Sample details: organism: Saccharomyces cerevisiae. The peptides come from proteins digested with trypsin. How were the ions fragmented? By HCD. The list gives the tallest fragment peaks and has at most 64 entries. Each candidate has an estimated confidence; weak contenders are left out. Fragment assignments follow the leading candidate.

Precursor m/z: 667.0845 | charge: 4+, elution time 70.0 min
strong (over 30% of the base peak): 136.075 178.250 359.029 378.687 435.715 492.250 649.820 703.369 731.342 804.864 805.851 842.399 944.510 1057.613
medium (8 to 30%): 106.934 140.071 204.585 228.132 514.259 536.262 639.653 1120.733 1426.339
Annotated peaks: 136.075 is imm(Y) | 228.132 is NI internal | 378.687 is b6++ | 435.715 is b7++ | 492.250 is b8++ | 514.259 is b4 | 649.820 is b11++ | 703.369 is y6 | 731.342 is b12++ | 804.864 is b13++ | 944.510 is y9 | 1057.613 is y10
Match: YRGHLENISNNYM[Oxidation]IGAINAENKK (highly likely, 90%)
PTMs: oxidation on M13
Formula: C114H181N35O37S
Intensity explained: 66%
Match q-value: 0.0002
Residues whose order the peaks leave open: Y1-H4, L5-E6, S9-N11, G15-I17, N18-K23